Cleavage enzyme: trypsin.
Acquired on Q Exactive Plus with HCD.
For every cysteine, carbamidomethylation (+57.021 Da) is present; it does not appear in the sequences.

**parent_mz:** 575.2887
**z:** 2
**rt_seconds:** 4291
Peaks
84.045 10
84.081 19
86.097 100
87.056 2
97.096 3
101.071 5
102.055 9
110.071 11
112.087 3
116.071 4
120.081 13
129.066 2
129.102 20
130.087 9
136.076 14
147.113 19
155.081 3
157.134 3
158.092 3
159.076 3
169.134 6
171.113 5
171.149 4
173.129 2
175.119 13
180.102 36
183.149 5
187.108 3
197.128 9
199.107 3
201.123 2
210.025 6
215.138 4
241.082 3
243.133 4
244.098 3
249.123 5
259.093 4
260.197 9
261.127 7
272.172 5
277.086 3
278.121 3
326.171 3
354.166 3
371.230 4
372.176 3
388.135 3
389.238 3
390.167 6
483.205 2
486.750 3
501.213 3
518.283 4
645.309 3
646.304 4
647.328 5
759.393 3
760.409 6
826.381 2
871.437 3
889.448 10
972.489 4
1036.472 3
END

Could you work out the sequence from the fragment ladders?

The precursor appears at m/z 575.2887 with charge 2+; its neutral mass is 1148.563 Da.

The y ions, taken from the C-terminus, build up from water plus a proton (19.018):
y1 147.113: +128.095 = K
y2 260.197: +113.084 = L/I
y3 389.238: +129.041 = E
y4 518.283: +129.045 = E
y5 647.328: +129.045 = E
y6 760.409: +113.081 = L/I
y7 889.448: +129.039 = E
Subtract the last y ion from the whole peptide (MH+): 260.12 = tentatively L/I + M(+15.99), or P + Y, order unknown

b fragments, read from the N-terminus, starting with one proton (1.007):
b2 261.127: +260.120 = tentatively L/I + M(+15.99), or P + Y, order unknown
b3 390.167: +129.040 = E

Result: {260.120}ELEEELK, incomplete where a mass is shown. Each L may be isoleucine.

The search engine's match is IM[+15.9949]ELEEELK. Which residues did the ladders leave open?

IM[+15.9949] accounts for the 260.120 gap (calc. 260.119).
The peptide's calculated mass is 1148.563 Da.

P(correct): 0.99
Fragment annotation:
- 147.113: y1
- 260.197: y2
- 389.238: y3
- 518.283: y4
- 647.328: y5
- 760.409: y6
- 889.448: y7
- 261.127: b2
- 390.167: b3
- 129.102: y1-H2O
- 130.087: y1-NH3
- 371.230: y3-H2O
- 871.437: y7-H2O
- 972.489: y8-CH4SO
- 197.128: b2-CH4SO
- 326.171: b3-CH4SO
- 826.381: b7-CH4SO
- 354.166: internal ELE-H2O
- 372.176: internal ELE
- 388.135: internal EEE
- 84.045: imm E-H2O
- 84.081: imm K-NH3
- 86.097: imm L/I
- 102.055: imm E